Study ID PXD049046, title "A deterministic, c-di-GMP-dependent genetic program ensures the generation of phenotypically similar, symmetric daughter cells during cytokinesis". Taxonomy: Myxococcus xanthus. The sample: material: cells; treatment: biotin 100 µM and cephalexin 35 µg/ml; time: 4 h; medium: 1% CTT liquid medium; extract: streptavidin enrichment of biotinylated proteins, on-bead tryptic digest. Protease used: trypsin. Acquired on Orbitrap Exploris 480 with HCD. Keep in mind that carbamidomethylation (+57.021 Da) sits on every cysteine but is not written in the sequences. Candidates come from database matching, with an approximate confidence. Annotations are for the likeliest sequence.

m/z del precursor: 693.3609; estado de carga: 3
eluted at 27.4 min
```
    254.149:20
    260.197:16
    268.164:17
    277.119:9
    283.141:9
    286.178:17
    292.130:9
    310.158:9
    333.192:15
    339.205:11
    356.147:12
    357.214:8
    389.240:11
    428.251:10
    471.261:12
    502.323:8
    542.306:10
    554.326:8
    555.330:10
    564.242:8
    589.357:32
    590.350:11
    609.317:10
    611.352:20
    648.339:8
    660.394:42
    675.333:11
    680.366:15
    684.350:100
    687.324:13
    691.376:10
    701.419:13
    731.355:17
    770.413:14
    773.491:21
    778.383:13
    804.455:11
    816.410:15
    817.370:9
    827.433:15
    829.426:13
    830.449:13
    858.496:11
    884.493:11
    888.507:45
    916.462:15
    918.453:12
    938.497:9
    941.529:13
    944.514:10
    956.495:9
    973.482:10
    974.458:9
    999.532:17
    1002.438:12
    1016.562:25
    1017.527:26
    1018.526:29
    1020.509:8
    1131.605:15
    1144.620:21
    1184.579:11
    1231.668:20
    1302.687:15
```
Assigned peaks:
- y2, 260.197
- y3, 389.240
- y4, 502.323
- y5, 589.357
- y6, 660.394
- y7, 773.491
- y8, 888.507
- y9, 1016.562
- y11, 1144.620
- y12, 1231.668
- y13, 1302.687
- b3, 286.178
- b4, 357.214
- b5, 428.251
- b7, 648.339
- y9-17, 999.532
- b3-18, 268.164
- b4-18, 339.205
- b9-18, 829.426
- b10-18, 916.462
- b11-18, 973.482
- b11-17, 974.458
- int. AGY, 292.130
Ranked matches:
- ALTAAGYQASGAQDLASLELK - secure
Intensity explained: 40%; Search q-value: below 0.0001; Protein: Chemotactic response regulator (frzZ, Q50869); Organism: Myxococcus xanthus